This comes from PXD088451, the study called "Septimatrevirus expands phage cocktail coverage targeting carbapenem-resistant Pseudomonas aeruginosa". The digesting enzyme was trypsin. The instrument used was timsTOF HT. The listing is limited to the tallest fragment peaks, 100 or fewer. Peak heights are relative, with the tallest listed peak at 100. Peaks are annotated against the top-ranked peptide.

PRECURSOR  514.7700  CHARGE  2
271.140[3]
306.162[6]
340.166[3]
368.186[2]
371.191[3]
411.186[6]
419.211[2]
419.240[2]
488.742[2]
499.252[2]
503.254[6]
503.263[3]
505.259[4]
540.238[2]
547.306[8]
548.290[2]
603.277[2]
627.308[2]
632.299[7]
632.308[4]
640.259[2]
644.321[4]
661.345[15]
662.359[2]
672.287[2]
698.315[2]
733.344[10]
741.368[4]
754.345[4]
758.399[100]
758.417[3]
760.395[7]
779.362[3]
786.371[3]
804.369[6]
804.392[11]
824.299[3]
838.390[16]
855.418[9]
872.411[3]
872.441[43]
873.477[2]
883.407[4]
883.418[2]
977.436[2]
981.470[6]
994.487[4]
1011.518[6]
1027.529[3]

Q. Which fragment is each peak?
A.
| m/z | ion |
|---|---|
| 306.162 | y2 |
| 419.240 | y3 |
| 547.306 | y4 |
| 661.345 | y5 |
| 758.399 | y6 |
| 872.441 | y7 |
| 271.140 | b3 |
| 368.186 | b4 |
| 644.321 | y5-NH3 |
| 741.368 | y6-NH3 |
| 371.191 | y6-NH3^2 |
| 855.418 | y7-NH3 |

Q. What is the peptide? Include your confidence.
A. GVNPNQIMR
Est. probability: 0.99

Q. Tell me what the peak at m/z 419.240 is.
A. That peak, m/z 419.240, is y3: the last 3 residues (IMR), charge 1+.

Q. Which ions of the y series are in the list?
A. y2, y3, y4, y5, y6 and y7.